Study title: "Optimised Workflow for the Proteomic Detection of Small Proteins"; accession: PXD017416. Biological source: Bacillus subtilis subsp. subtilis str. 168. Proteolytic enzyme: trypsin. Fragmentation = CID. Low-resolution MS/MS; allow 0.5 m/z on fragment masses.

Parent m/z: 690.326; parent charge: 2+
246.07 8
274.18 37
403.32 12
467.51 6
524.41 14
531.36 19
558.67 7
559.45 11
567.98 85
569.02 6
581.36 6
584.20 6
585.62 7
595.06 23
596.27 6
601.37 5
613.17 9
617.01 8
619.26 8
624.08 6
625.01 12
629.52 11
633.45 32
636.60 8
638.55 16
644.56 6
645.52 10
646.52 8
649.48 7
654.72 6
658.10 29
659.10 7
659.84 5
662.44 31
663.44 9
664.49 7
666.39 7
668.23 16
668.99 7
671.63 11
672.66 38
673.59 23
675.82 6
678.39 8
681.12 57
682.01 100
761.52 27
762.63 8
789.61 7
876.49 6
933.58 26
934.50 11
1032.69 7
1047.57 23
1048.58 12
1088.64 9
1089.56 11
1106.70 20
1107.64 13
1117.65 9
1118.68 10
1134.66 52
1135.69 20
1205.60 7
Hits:
#1 NMSNGDVMKEVR, 0.99
Modified residues: none; Formula: C54H94N18O20S2; Matched intensity: 53%; Bonds covered: 11 of 11; Source protein: Peptidyl-prolyl cis-trans isomerase B (ppiB, P35137); Position in protein: 129-140; Protein's organism: Bacillus subtilis; Observed mass: 1378.637 Da; Order not fixed by the main ion series: none
Peak assignments: 246.07 b2+, 274.18 y2+, 403.32 y3+, 467.51 y8++, 524.41 y9++, 531.36 y4+, 567.98 y10++, 601.37 b6-H2O+, 619.26 b6+, 633.45 y11++, 644.56 y5-H2O+, 645.52 y5-NH3+, 662.44 y5+, 663.44 y5+ isotope, 681.12 precursor-H2O++, 761.52 y6+, 762.63 y6+ isotope, 876.49 y7+, 933.58 y8+, 934.50 y8+ isotope, 1047.57 y9+, 1048.58 y9+ isotope, 1089.56 b10-NH3+, 1117.65 y10-NH3+, 1134.66 y10+, 1135.69 y10+ isotope, 1205.60 b11+